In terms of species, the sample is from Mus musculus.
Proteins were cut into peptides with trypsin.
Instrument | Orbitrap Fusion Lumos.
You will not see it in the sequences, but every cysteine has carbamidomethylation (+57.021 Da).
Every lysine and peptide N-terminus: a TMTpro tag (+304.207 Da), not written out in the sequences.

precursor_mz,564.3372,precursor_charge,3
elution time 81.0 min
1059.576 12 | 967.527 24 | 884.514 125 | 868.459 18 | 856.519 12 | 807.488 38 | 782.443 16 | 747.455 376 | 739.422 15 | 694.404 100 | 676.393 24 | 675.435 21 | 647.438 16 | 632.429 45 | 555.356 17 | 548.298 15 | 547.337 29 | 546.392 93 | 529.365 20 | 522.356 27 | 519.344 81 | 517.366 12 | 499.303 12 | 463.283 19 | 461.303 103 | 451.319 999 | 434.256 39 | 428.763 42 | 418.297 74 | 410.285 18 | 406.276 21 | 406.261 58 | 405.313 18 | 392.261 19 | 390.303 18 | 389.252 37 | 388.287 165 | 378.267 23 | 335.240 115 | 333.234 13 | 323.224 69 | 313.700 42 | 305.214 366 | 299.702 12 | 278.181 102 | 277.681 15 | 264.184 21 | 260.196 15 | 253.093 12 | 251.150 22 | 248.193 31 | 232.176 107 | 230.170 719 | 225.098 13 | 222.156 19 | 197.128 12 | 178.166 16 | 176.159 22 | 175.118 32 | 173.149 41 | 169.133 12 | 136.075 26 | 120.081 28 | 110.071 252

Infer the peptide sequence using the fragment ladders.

For precursor m/z 564.3372 and charge 3+: neutral mass 1689.990 Da.

y ions, from the C-terminus, starting at water plus a proton (19.018):
y1 451.319: +432.301 = K(+304.21)
y3 694.404: +243.085 = a mass that would fit D + Q, or E + N, or G + W
y4 807.488: +113.084 = L/I
y6 1059.576: +252.088 = a mass that would fit D + H
Beyond the last y ion, up to the whole peptide (MH+): 631.42 = a stretch of undetermined residues

b series (read from the N-terminus; start 1.007, a proton):
b1 406.261: +405.254 = T with the terminal +304.21
b2 519.344: +113.083 = L/I
b3 632.429: +113.085 = L/I
b4 747.455: +115.026 = D
b5 884.514: +137.059 = H

These steps get as far as TLLDHL{243.085}K, leaving the gaps open. L stands for leucine or isoleucine, which have the same mass.

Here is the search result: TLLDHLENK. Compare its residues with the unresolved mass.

EN accounts for the 243.085 gap (calc. 243.086).
The peptide's calculated mass is 1689.991 Da.

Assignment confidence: near certain, 99%
Fragment ions: 451.319 is y1; 747.455 is b4; 305.214 is cleaved tag; 110.071 is H immonium; 884.514 is b5; 694.404 is y3; 519.344 is b2; 406.261 is b1; 632.429 is b3; 807.488 is y4; 676.393 is y3-H2O; 378.267 is a1; 251.150 is int HL; 225.098 is int DH-CO; 499.303 is b6 2+; 253.093 is int DH; 1059.576 is y6; 856.519 is a5